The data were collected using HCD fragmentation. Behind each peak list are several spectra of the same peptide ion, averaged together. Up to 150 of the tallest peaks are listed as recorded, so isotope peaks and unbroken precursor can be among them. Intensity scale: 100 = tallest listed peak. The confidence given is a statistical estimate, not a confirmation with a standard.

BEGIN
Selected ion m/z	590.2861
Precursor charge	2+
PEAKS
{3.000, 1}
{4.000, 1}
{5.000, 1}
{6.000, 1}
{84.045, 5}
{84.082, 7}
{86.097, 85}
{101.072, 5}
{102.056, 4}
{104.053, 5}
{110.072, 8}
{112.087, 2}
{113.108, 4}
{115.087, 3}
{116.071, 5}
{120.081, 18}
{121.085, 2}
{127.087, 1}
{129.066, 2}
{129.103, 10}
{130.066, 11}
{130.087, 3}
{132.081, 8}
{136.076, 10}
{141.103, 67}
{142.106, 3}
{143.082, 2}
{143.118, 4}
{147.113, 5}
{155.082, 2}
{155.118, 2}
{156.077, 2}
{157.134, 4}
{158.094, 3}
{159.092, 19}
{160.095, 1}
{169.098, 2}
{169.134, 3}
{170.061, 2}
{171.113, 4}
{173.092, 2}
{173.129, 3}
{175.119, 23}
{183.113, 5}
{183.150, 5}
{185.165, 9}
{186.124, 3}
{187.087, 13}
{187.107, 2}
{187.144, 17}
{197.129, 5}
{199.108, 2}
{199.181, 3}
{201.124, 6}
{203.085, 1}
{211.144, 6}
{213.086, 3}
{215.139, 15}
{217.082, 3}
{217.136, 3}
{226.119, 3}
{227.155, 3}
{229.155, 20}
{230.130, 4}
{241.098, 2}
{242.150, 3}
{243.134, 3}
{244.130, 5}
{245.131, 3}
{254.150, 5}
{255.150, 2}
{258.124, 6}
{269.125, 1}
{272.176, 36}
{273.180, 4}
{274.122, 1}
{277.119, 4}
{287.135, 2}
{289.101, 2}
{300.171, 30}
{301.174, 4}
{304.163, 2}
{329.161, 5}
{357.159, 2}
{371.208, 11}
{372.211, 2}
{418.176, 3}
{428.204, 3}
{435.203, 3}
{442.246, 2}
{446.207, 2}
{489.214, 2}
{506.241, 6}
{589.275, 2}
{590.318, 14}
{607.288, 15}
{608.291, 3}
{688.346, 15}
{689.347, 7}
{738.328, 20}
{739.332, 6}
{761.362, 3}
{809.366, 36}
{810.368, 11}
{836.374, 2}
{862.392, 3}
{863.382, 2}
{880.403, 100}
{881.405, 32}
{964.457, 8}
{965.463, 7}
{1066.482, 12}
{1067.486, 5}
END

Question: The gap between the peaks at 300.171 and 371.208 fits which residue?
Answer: Difference 71.037, in line with alanine (A) (residue mass 71.037).

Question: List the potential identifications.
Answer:
  IWAAMTAMER (prob. 0.99)

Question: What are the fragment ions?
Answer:
Imm-E-H2O	84.05
Imm-L/I	86.10
Imm-E	102.06
Imm-M	104.05
Imm-R-NH3	112.09
internal-AA-CO	115.09
internal-AA	143.08
internal-TA-H2O	155.08
y1-NH3	158.09
Imm-W	159.09
Imm-W+i	160.10
internal-TA	173.09
y1	175.12
internal-AM	203.09
internal-WA-CO	230.13
internal-WA	258.12
a2	272.18
a2+i	273.18
internal-AAM	274.12
y2-NH3	287.14
b2	300.17
b2+i	301.17
y2	304.16
internal-WAA	329.16
b3	371.21
b3+i	372.21
y3-NH3	418.18
y3	435.20
b4	442.25
y4-NH3	489.21
y4	506.24
y5	607.29
y5+i	608.29
y6	738.33
y6+i	739.33
y7	809.37
y7+i	810.37
y8-H2O	862.39
y8-NH3	863.38
y8	880.40
y8+i	881.41
y9	1066.48
y9+i	1067.49

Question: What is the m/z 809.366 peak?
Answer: Identity of m/z 809.366: y7 - the last 7 residues (AMTAMER), charge 1+.